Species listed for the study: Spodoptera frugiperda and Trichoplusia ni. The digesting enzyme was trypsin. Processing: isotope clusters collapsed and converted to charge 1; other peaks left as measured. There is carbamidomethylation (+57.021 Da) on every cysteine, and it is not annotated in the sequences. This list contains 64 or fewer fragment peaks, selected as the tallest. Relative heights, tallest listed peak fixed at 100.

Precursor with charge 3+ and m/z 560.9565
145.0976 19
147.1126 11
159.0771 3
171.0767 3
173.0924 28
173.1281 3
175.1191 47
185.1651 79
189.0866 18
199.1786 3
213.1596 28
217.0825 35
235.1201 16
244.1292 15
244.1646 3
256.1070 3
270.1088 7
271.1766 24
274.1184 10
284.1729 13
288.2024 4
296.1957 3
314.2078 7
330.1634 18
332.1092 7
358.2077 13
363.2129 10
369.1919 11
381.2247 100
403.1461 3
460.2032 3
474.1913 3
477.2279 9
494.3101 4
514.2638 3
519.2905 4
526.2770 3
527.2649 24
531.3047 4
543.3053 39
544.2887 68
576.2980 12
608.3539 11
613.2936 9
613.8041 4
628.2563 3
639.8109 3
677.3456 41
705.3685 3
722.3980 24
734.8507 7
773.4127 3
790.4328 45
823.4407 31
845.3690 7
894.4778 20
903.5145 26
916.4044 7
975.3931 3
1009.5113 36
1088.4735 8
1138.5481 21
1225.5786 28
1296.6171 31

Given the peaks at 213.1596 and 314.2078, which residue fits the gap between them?
The observed gap, 101.0482, agrees with the residue mass of threonine (T), 101.0477.

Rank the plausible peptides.
LVTAASEDATNNIPHK
ID confidence: 0.99

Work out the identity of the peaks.
int TA-CO = 145.0976, y1 = 147.1126, int AS = 159.0771, int TA = 173.0924, a2 = 185.1651, int SE-CO = 189.0866, b2 = 213.1596, int SE = 217.0825, int PH = 235.1201, int TAA = 244.1292, y2 = 284.1729, b3-H2O = 296.1957, b3 = 314.2078, int SED = 332.1092, y3-H2O = 363.2129, y3 = 381.2247, int ASED = 403.1461, y4 = 494.3101, y5 = 608.3539, y11²⁺ = 613.2936, y12-H2O²⁺ = 639.8109, y6-NH3 = 705.3685, y6 = 722.3980, y14²⁺ = 734.8507, y7 = 823.4407, y8 = 894.4778, y9 = 1009.5113, y10 = 1138.5481, y11 = 1225.5786, y12 = 1296.6171

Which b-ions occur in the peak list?
b2 and b3.

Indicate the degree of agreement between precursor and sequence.
The calculated m/z equals 560.9566; accordingly, the error equals -0.1 ppm.

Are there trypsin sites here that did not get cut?
None.